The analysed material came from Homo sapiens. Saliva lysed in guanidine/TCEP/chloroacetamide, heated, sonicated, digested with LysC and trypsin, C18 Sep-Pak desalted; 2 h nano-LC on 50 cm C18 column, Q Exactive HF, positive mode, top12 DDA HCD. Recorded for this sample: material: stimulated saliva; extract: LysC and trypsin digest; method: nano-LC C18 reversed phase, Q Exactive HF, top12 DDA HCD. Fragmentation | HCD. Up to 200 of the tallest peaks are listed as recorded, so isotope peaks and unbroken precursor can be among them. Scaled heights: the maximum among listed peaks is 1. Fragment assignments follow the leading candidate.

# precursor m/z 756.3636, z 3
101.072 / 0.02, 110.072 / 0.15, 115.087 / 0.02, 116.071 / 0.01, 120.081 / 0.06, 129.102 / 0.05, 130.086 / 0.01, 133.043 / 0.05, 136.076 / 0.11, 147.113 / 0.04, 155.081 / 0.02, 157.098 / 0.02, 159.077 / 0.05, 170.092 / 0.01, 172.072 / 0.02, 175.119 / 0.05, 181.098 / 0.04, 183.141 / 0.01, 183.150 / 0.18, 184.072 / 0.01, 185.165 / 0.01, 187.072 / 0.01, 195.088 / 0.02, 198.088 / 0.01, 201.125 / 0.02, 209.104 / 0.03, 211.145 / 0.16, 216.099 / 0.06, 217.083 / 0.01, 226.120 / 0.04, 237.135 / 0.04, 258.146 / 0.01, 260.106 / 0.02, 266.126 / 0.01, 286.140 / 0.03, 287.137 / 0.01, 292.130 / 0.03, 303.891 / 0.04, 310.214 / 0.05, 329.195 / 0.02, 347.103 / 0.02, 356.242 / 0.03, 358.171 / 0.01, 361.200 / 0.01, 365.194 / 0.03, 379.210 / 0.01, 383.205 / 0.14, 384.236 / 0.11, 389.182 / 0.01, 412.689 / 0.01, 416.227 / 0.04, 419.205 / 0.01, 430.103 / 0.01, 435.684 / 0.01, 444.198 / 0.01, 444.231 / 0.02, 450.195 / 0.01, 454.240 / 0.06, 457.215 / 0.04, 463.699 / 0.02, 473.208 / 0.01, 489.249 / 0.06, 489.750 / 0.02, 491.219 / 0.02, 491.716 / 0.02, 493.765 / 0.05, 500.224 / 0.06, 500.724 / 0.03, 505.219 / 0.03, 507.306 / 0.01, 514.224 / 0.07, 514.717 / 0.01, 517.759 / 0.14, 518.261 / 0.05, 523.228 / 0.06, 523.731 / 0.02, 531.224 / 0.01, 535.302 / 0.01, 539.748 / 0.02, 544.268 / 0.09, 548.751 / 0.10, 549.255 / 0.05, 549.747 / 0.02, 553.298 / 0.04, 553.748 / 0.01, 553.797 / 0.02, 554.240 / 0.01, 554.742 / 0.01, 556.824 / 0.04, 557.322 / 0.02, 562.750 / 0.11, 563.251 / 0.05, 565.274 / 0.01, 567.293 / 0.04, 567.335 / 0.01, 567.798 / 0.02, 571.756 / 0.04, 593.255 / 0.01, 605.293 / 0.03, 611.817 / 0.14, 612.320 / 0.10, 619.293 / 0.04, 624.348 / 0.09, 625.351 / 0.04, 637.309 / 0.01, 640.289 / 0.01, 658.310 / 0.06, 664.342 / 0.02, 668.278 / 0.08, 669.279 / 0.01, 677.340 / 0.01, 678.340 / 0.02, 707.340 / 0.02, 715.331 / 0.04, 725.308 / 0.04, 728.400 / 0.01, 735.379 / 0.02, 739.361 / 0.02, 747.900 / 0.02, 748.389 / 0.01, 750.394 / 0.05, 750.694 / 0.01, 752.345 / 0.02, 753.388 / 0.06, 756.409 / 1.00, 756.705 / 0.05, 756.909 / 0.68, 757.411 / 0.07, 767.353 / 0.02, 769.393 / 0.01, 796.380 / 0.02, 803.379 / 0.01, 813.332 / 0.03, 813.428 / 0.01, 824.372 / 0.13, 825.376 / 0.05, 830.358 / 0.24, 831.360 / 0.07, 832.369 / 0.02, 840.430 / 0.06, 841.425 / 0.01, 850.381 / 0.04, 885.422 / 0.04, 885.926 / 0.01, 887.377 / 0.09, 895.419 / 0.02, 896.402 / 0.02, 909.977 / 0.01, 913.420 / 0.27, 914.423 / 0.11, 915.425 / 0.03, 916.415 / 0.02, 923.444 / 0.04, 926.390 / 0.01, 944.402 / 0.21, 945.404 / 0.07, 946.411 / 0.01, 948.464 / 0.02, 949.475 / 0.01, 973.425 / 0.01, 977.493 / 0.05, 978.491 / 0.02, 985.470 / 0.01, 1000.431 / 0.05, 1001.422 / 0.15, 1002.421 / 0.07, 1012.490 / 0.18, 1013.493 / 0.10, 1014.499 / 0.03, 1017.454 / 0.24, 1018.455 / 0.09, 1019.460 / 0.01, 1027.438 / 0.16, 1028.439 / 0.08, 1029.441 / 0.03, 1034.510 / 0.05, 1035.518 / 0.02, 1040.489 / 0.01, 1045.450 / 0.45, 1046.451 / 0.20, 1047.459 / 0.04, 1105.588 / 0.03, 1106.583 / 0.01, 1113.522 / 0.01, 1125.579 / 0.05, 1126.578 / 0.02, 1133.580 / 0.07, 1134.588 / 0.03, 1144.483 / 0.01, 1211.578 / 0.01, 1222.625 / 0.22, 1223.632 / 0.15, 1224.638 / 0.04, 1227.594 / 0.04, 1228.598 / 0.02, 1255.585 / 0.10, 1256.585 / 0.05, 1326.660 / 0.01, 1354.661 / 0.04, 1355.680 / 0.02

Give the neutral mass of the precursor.
Result 2266.069 Da; calc: (m/z − 1.00728) × 3.

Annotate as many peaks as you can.
Imm-H = 110.072 | internal-GV-CO = 129.102 | Imm-C(cam) = 133.043 | internal-GV = 157.098 | internal-GT = 159.077 | internal-NG = 172.072 | internal-PL-CO = 183.150 | internal-EG = 187.072 | internal-HG = 195.088 | internal-GGT-H2O = 198.088 | internal-AH = 209.104 | internal-PL = 211.145 | internal-GGT = 216.099 | internal-VC[Carbamidomethyl] = 260.106 | internal-AHG = 266.126 | internal-PLV = 310.214 | internal-C[Carbamidomethyl]EG = 347.103 | a4 = 356.242 | b7^2 = 358.171 | y4-H2O = 365.194 | internal-GLAH = 379.210 | y4 = 383.205 | b4 = 384.236 | b9-NH3^2 = 435.684 | b9^2 = 444.198 | y5 = 454.240 | y9^2 = 457.215 | b10-H2O^2 = 463.699 | b11-H2O^2 = 514.224 | b11-NH3^2 = 514.717 | b11^2 = 523.228 | b11^2+i = 523.731 | b5 = 544.268 | b12-H2O^2 = 562.750 | b12-H2O^2+i = 563.251 | b12^2 = 571.756 | y12^2 = 611.817 | y12^2+i = 612.320 | b13-H2O^2 = 619.293 | y7 = 624.348 | y7+i = 625.351 | b6 = 658.310 | b7 = 715.331 | y8-H2O = 735.379 | y8 = 753.388 | y17-H2O^2 = 796.380 | b8-NH3 = 813.332 | b8 = 830.358 | b8+i = 831.360 | b8+2i = 832.369 | b9 = 887.377 | y9-H2O = 895.419 | y9 = 913.420 | y9+i = 914.423 | y9+2i = 915.425 | b10-H2O = 926.390 | b10 = 944.402 | b10+i = 945.404 | b10+2i = 946.411 | y10 = 1012.490 | y10+i = 1013.493 | y10+2i = 1014.499 | a11 = 1017.454 | a11+i = 1018.455 | a11+2i = 1019.460 | b11-H2O = 1027.438 | b11-H2O+i = 1028.439 | b11-H2O+2i = 1029.441 | b11 = 1045.450 | b11+i = 1046.451 | b11+2i = 1047.459 | y11 = 1125.579 | y11+i = 1126.578 | y12 = 1222.625 | y12+i = 1223.632 | y12+2i = 1224.638 | a13 = 1227.594 | a13+i = 1228.598 | b13 = 1255.585 | b13+i = 1256.585 | a14 = 1326.660 | b14 = 1354.661

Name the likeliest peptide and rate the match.
RGGIC[Carbamidomethyl]NGDGGTPLVC[Carbamidomethyl]EGLAHGVA - confident, 99%

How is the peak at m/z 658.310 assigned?
The peak at m/z 658.310 comes from b6, that is, the first 6 residues (RGGICN), charge 1+.

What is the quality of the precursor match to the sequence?
We calculate m/z 756.3600, so the error is +4.7 ppm.

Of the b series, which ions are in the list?
b4, b5, b6, b7, b8, b9, b10, b11, b12, b13 and b14.

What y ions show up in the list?
y4, y5, y7, y8, y9, y10, y11 and y12.